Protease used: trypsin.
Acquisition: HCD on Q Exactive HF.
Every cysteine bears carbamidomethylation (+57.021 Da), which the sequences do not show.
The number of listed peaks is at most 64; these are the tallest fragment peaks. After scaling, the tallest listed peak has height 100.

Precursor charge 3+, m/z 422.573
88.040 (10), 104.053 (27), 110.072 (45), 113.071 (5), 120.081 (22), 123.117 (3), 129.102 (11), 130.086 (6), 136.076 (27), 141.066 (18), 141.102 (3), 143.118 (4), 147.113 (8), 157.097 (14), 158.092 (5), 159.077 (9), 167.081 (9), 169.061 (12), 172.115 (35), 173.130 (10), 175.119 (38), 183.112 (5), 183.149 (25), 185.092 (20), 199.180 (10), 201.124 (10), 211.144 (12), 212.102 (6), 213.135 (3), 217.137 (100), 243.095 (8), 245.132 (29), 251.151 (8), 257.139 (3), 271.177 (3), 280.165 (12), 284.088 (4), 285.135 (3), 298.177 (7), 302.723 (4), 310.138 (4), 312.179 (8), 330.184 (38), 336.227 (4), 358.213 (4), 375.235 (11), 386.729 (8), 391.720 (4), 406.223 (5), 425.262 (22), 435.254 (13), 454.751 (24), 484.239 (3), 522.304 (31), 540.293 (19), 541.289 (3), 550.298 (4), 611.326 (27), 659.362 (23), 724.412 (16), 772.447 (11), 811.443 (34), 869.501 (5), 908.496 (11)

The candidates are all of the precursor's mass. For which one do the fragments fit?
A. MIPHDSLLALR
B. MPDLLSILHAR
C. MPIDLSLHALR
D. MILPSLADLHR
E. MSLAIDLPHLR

Result: D, MILPSLADLHR.

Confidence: 0.99
Annotation: 88.040 -> immonium D; 104.053 -> immonium M; 110.072 -> immonium H; 157.097 -> int. PS-CO; 158.092 -> y1-NH3; 167.081 -> int. PS-H2O; 173.130 -> int. SL-CO; 175.119 -> y1; 183.112 -> int. SL-H2O; 183.149 -> int. LP-CO; 185.092 -> int. PS; 201.124 -> int. SL; 211.144 -> int. LP; 213.135 -> y3^2+; 217.137 -> a2; 245.132 -> b2; 251.151 -> int. LH; 280.165 -> int. LPS-H2O; 298.177 -> int. LPS; 312.179 -> y2; 358.213 -> b3; 406.223 -> y7^2+; 425.262 -> y3; 454.751 -> y8^2+; 484.239 -> int. PSLAD; 540.293 -> y4; 611.326 -> y5; 724.412 -> y6; 811.443 -> y7; 908.496 -> y8